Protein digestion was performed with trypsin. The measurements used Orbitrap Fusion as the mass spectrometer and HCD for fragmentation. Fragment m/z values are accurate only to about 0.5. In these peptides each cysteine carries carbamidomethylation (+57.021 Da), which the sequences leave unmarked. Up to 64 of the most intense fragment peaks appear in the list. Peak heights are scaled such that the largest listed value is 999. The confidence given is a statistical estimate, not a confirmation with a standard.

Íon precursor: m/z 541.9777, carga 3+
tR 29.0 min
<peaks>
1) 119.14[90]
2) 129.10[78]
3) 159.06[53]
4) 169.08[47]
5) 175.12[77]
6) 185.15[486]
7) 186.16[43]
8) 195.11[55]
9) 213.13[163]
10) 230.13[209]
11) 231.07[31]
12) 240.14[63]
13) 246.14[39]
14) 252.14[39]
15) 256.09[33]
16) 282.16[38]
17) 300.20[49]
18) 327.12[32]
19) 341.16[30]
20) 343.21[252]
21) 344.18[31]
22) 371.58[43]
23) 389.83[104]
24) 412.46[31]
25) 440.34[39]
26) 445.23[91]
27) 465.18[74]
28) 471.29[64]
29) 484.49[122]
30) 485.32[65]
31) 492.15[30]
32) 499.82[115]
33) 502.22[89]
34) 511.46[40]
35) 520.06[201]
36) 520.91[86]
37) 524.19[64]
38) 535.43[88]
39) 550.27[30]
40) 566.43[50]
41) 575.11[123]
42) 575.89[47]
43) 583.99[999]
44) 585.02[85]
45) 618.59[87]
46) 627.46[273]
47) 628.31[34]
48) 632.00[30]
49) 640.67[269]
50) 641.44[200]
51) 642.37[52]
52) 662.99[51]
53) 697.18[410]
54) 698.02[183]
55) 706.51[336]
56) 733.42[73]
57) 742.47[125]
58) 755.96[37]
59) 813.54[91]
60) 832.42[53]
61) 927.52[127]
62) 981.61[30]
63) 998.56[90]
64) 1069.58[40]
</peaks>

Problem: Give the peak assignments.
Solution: y1 175.12; a2 185.15; b2-H2O 195.11; b2 213.13; y2 246.14; b3-H2O 282.16; b3 300.20; y3 343.21; y12+++ 389.83; b5-H2O 440.34; y4 471.29; y10++ 499.82; y11++ 535.43; y12++ 583.99; y13-H2O++ 618.59; y13++ 627.46; y14++ 662.99; y15++ 706.51; y7 742.47; y16++ 755.96; y8 813.54; y9 927.52; y10 998.56; y11 1069.58

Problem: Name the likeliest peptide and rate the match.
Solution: LVSASPAANATVAKPAR
Match confidence: 99%

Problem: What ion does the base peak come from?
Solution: m/z 583.99 is identified as y12++, representing the last 12 residues (PAANATVAKPAR), charge 2+.

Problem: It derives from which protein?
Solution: Copper homeostasis periplasmic binding protein CopC (copC, A0A7Y7QYD7, Sphingomonas sanguinis), residues 26 to 42.